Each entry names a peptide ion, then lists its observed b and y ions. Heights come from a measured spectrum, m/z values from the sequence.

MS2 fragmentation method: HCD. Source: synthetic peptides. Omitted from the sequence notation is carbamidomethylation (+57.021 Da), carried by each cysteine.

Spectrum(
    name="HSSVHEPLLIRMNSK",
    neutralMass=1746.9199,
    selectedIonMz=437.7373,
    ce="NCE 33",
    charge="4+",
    m_z=[147.113, 225.098, 234.145, 274.632, 312.130, 339.154, 348.188, 357.883, 374.710, 387.680, 411.199, 431.252, 444.222, 446.583, 479.228, 487.794, 505.601, 534.612, 536.321, 537.628, 548.258, 600.842, 635.329, 669.372, 677.300, 748.413, 861.497, 974.582],
    height=[0.42, 0.20, 0.10, 1.00, 0.09, 0.50, 0.03, 0.12, 0.07, 0.08, 0.64, 0.19, 0.09, 0.18, 0.04, 0.19, 0.03, 0.04, 0.93, 0.12, 0.22, 0.10, 0.08, 0.03, 0.08, 0.15, 0.24, 0.10],
    ion=["y1", "b2", "y2", "b5(2+)", "b3", "b6(2+)", "y3", "y9(3+)", "y6(2+)", "b7(2+)", "b4", "y7(2+)", "b8(2+)", "y11(3+)", "y4", "y8(2+)", "b13(3+)", "b14(3+)", "y9(2+)", "y14(3+)", "b5", "y10(2+)", "y5", "y11(2+)", "b6", "y6", "y7", "y8"]
)

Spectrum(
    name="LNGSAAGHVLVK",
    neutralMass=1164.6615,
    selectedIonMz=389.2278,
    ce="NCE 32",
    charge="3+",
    m_z=[147.113, 228.134, 246.181, 285.156, 298.200, 326.711, 359.265, 362.229, 397.748, 441.264, 458.334, 469.775, 526.796, 595.393, 652.414, 723.451, 794.488, 807.411, 881.520, 938.542],
    height=[1.00, 0.25, 0.48, 0.04, 0.19, 0.31, 0.39, 0.51, 0.34, 0.13, 0.40, 0.10, 0.02, 0.22, 0.79, 0.76, 0.40, 0.07, 0.11, 0.07],
    ion=["y1", "b2", "y2", "b3", "y5(2+)", "y6(2+)", "y3", "y7(2+)", "y8(2+)", "y9(2+)", "y4", "y10(2+)", "y11(2+)", "y5", "y6", "y7", "y8", "b9", "y9", "y10"]
)

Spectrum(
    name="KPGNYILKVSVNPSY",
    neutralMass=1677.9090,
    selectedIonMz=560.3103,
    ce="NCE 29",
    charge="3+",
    m_z=[182.081, 226.155, 269.113, 280.645, 283.176, 337.187, 366.166, 393.729, 397.219, 457.777, 480.209, 507.311, 550.827, 560.283, 600.361, 641.856, 657.382, 673.367, 705.909, 749.425, 786.451, 893.473, 914.546, 1006.557, 1013.614, 1100.646, 1199.715, 1313.758],
    height=[0.56, 0.04, 0.09, 0.01, 0.01, 0.03, 0.37, 0.01, 0.01, 0.02, 0.02, 0.06, 0.08, 0.17, 0.28, 0.01, 1.00, 0.11, 0.02, 0.20, 0.16, 0.01, 0.02, 0.01, 0.02, 0.01, 0.01, 0.01],
    ion=["y1", "b2", "y2", "b5(2+)", "b3", "b6(2+)", "y3", "b7(2+)", "b4", "b8(2+)", "y4", "b9(2+)", "b10(2+)", "b5", "b11(2+)", "y11(2+)", "b12(2+)", "b6", "b13(2+)", "b14(2+)", "b7", "y8", "b8", "y9", "b9", "b10", "b11", "b12"]
)

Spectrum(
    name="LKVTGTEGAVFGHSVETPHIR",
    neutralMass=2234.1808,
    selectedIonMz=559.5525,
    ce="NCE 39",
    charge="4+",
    m_z=[175.119, 213.135, 242.186, 261.661, 288.203, 312.185, 341.255, 359.193, 378.200, 425.262, 427.223, 442.302, 460.246, 499.324, 522.315, 538.282, 538.286, 566.797, 600.372, 623.362, 632.318, 640.331, 689.865, 692.865, 725.383, 752.405, 753.894, 786.436, 818.416, 851.473, 857.473, 868.939, 897.450, 938.505, 947.974, 1075.564, 1132.586, 1279.654, 1378.723],
    height=[0.50, 0.08, 0.42, 0.21, 0.20, 0.06, 0.22, 0.12, 0.04, 0.24, 0.05, 0.03, 0.04, 0.04, 0.90, 0.30, 0.30, 0.20, 0.09, 0.56, 0.07, 0.42, 0.15, 0.03, 0.07, 0.53, 0.30, 0.10, 0.11, 0.47, 0.16, 0.05, 0.08, 1.00, 0.08, 0.17, 0.32, 0.24, 0.04],
    ion=["y1", "y3(2+)", "b2", "y4(2+)", "y2", "y5(2+)", "b3", "y9(3+)", "y10(3+)", "y3", "y11(3+)", "b4", "y12(3+)", "b5", "y4", "b16(3+)", "y9(2+)", "y10(2+)", "b6", "y5", "y18(3+)", "y11(2+)", "y12(2+)", "b14(2+)", "y13(2+)", "y6", "y14(2+)", "b8", "y15(2+)", "y7", "b9", "y16(2+)", "y17(2+)", "y8", "y18(2+)", "y9", "y10", "y11", "y12"]
)

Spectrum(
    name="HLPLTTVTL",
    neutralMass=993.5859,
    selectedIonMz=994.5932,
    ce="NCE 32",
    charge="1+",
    m_z=[233.150, 251.150, 332.218, 348.203, 461.287, 534.313, 562.335, 663.382, 744.450, 762.451, 857.534, 863.499],
    height=[0.10, 1.00, 0.03, 0.01, 0.16, 0.05, 0.09, 0.10, 0.87, 0.20, 0.06, 0.09],
    ion=["y2", "b2", "y3", "b3", "b4", "y5", "b5", "b6", "y7", "b7", "y8", "b8"]
)

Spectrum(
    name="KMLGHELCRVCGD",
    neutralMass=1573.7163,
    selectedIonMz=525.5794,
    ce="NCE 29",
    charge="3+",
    m_z=[134.045, 191.066, 284.157, 348.679, 351.097, 405.221, 563.286, 567.307, 573.245, 601.756, 606.266, 612.821, 658.298, 692.836, 696.350, 721.347, 723.818, 766.297, 879.381, 1008.424],
    height=[0.19, 0.12, 0.10, 0.14, 0.10, 0.07, 0.09, 0.10, 0.23, 0.21, 0.10, 0.06, 0.48, 0.47, 0.07, 0.12, 1.00, 0.37, 0.26, 0.22],
    ion=["y1", "y2", "b5(2+)", "b6(2+)", "y3", "b7(2+)", "b9(2+)", "b5", "y9(2+)", "y10(2+)", "y5", "b10(2+)", "y11(2+)", "b11(2+)", "b6", "b12(2+)", "y12(2+)", "y6", "y7", "y8"]
)